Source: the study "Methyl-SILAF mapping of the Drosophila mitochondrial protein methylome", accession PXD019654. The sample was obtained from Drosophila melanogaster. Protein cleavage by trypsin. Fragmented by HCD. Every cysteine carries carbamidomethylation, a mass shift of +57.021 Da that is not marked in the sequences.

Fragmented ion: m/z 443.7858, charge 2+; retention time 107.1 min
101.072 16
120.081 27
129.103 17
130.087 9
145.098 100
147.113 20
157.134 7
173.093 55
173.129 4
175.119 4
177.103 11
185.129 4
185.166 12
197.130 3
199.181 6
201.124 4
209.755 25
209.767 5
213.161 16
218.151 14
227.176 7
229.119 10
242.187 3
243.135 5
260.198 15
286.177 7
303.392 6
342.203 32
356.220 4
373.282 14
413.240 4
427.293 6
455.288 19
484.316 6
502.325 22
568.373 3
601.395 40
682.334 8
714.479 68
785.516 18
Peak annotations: y1 +K (147.113); y2 +L (260.198); y3 +L (373.282); y6 +EVL (714.479); y7 +A (785.516); b2 +TA (173.093); y1-H2O (129.103); y1-NH3 (130.087); y2-H2O (242.187); a2 (145.098); internal-VL-CO (185.166); internal-LL-CO (199.181); internal-EV-CO (201.124); internal-VL (213.161); internal-LL (227.176); internal-EV (229.119); internal-EVL (342.203); internal-AEVL (413.240); internal-EVLL (455.288)
Peptide call: TAEVLLLK, probability 0.98
Modified residues: none; Theoretical neutral mass: 885.5535 Da; Precursor mass error: +4.0 ppm; Share of listed intensity explained: 65%; Cleavages seen: 5 of 7; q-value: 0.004; Protein: LD35051p (Dmel\CG31637, Q9VMC3); Location: 363-370; Protein's organism: Drosophila melanogaster; Precursor neutral mass: 885.557 Da; Order not fixed by the main ion series: E3-L5